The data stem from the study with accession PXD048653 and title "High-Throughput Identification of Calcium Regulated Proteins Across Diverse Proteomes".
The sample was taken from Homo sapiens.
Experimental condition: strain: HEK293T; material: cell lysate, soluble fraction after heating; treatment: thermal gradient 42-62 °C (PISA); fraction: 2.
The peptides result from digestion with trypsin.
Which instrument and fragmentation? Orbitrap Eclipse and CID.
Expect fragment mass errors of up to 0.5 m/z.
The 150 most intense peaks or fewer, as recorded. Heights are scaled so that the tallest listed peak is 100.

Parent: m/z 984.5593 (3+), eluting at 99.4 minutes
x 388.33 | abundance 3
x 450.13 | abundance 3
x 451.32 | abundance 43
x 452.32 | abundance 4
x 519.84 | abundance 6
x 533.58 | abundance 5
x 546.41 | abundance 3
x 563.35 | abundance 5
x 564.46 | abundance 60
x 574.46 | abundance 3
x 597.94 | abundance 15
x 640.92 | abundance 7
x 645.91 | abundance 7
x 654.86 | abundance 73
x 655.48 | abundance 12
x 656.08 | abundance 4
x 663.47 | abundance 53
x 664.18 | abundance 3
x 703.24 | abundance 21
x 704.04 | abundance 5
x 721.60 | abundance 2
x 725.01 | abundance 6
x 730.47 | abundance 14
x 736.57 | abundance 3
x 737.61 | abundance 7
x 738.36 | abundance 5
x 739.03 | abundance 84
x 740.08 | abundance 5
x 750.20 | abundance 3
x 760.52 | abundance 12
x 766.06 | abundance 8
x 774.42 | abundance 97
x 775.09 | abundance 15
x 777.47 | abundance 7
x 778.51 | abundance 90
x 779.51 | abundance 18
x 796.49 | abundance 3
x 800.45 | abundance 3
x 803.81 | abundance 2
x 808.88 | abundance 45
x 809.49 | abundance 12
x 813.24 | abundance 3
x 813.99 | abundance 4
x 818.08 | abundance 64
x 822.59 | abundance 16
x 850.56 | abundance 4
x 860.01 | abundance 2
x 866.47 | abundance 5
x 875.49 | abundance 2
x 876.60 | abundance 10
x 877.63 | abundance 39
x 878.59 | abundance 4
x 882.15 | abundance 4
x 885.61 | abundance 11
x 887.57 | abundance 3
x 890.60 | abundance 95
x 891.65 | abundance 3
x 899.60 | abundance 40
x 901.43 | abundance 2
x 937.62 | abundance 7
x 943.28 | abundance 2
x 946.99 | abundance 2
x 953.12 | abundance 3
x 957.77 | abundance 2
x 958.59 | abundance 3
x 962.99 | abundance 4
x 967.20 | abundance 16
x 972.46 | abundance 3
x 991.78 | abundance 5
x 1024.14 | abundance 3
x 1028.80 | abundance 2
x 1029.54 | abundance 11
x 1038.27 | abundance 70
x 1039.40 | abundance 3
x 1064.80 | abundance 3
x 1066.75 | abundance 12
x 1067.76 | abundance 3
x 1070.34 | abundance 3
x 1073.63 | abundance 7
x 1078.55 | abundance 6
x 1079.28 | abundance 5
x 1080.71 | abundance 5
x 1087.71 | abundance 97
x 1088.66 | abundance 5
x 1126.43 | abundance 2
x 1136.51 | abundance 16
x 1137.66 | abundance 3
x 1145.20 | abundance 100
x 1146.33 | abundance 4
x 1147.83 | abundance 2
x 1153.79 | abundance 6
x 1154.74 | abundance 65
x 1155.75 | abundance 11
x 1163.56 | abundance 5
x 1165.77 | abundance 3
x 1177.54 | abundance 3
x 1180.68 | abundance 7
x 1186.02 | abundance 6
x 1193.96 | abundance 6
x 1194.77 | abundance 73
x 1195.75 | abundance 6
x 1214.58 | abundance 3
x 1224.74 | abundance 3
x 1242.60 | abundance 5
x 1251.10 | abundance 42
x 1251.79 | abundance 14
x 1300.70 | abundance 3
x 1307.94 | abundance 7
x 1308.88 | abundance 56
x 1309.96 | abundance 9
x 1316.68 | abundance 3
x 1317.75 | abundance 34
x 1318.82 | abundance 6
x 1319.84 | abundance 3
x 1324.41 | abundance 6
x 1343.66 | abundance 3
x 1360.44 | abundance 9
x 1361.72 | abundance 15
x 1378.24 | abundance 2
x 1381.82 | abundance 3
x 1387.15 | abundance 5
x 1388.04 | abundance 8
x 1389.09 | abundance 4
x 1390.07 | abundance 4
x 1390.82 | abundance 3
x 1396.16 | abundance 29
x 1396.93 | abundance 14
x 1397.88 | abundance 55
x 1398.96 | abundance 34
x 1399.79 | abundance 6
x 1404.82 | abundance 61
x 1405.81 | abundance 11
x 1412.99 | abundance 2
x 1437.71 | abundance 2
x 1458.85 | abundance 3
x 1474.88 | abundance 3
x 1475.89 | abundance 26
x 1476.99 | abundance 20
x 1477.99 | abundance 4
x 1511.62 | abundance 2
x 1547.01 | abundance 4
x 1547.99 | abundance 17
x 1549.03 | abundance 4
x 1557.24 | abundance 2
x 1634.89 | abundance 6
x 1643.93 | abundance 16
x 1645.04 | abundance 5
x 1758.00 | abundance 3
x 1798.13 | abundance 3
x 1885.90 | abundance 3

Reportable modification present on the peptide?
Yes. Modification(s): a TMTpro tag on the N-terminus, a TMTpro tag on K1 and a TMTpro tag on K18.

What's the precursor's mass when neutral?
2950.656 Da. Working: subtract the proton mass 1.00728 from the m/z, then multiply by 3.

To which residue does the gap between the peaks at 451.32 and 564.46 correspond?
Gap: 113.14 | Match: leucine or isoleucine (L/I) | Residue mass: 113.08

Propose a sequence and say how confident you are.
[TMTpro]-K[TMTpro]LSEQNPAASYYNVDVLK[TMTpro] (prob. 99%)

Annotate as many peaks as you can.
451.32 = y1 +K[TMTpro], 564.46 = y2 +L, 663.47 = y3 +V, 778.51 = y4 +D, 877.63 = y5 +V, 991.78 = y6 +N, 1154.74 = y7 +Y, 1317.75 = y8 +Y, 1404.82 = y9 +S, 703.24 = y9++, 1475.89 = y10 +A, 1547.01 = y11 +A, 1643.93 = y12 +P, 1758.00 = y13 +N, 737.61 = b1 +[TMTpro]-K[TMTpro], 850.56 = b2 +L, 937.62 = b3 +S, 1066.75 = b4 +E, 597.94 = b5++ +Q, 1308.88 = b6 +N, 654.86 = b6++, 1547.99 = b9 +PAA, 1634.89 = b10 +S, 818.08 = b10++, 1798.13 = b11 +Y, 899.60 = b11++, 1038.27 = b13++ +YN, 1087.71 = b14++ +V, 1145.20 = b15++ +D, 1251.10 = b17++ +VL, 546.41 = y2-H2O, 760.52 = y4-H2O, 890.60 = b11-H2O++, 774.42 = b9++ or y11++, 822.59 = y12++ or a2, 1029.54 = b13-NH3++ or b13-H2O++, 1194.77 = b5 or b16++, 452.32 = y1 13C, 779.51 = y4 13C, 878.59 = y5 13C, 1067.76 = b4 13C, 1155.75 = y7 13C, 1309.96 = b6 13C, 1318.82 = y8 13C, 1549.03 = b9 13C, 1645.04 = y12 13C

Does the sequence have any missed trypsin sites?
Missed cleavage count: 1; located after K1.

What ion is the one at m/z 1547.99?
The ion b9 gives the peak at m/z 1547.99; it corresponds to the first 9 residues (KLSEQNPAA), charge 1+.